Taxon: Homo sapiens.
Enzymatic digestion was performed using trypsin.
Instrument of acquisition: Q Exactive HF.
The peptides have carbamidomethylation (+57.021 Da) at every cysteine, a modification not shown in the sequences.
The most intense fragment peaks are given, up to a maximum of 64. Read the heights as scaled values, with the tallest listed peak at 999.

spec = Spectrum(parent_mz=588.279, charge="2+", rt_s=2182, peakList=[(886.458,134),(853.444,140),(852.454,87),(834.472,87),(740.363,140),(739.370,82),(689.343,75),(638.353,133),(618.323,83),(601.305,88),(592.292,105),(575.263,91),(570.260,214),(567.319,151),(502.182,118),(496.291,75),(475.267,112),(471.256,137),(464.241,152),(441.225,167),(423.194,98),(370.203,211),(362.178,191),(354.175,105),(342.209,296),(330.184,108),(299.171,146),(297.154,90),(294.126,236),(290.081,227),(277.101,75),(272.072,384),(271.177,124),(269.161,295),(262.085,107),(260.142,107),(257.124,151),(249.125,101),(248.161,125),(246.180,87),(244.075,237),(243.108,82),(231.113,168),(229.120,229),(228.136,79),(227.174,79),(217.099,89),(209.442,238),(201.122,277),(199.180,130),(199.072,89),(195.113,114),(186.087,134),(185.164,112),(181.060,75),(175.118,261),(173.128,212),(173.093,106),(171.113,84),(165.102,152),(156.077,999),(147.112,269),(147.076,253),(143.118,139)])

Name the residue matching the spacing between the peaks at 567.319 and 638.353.
Gap 71.034: alanine (A), residue mass 71.037.

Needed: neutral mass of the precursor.
1174.543 Da, which is the difference m/z − 1.00728 multiplied by 2.

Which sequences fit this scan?
ECFTAANLIH
Conf.: 99%

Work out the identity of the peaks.
156.08: y1+; 257.12: int(AAN); 262.09: a2+; 269.16: y2+; 272.07: b2-H2O+; 290.08: b2+; 299.17: int(ANL); 370.20: y7++; 496.29: y4+; 567.32: y5+; 638.35: y6+

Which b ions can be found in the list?
b2.

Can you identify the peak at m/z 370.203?
Ion y7++ is the peak at m/z 370.203: the last 7 residues (TAANLIH), charge 2+.

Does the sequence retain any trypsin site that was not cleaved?
Missed cleavages: none.

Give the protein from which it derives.
Desmocollin-2 (DSC2, Q02487), residues 56 to 65.